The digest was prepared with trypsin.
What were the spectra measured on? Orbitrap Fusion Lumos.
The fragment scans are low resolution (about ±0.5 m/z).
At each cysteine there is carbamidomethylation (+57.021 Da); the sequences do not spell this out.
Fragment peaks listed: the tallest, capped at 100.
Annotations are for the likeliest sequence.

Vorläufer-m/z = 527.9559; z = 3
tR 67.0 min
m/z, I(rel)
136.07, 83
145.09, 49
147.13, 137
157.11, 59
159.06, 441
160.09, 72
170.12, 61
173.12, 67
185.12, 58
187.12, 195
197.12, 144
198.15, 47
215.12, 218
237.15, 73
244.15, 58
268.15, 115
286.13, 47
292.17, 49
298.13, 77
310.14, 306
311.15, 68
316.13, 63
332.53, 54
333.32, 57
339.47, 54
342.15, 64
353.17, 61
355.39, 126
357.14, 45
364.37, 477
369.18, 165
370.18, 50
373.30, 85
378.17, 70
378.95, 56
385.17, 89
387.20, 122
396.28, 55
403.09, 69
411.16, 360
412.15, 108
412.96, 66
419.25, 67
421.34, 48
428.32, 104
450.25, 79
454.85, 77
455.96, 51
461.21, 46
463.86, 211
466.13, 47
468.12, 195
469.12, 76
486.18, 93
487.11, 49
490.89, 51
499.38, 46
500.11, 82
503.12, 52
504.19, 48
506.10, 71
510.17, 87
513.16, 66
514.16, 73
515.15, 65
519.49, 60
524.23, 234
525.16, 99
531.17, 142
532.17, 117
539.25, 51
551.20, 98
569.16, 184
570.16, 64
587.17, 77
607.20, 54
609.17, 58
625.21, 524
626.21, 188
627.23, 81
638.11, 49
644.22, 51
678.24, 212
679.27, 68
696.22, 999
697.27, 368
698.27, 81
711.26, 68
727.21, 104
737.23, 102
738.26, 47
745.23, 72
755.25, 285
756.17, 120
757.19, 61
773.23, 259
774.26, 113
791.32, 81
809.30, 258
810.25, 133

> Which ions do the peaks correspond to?
m/z 696.22: y6
m/z 625.21: y5
m/z 159.06: imm(W)
m/z 697.27: y6 iso1
m/z 411.16: y3
m/z 310.14: y2
m/z 773.23: b6
m/z 809.30: y7
m/z 524.23: y4
m/z 215.12: a2
m/z 468.12: b4-H2O
m/z 626.21: y5 iso1
m/z 569.16: b5-H2O
m/z 147.13: y1
m/z 810.25: y7 iso1
m/z 387.20: b6^2
m/z 774.26: b6 iso1
m/z 412.15: y3 iso1
m/z 727.21: y12^2
m/z 525.16: y4 iso1
m/z 486.18: b4
m/z 136.07: imm(Y)
m/z 587.17: b5

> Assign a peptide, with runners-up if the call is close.
EIKDTWLATLTYK, probability 99%

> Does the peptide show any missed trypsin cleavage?
The peptide has 1, after K3.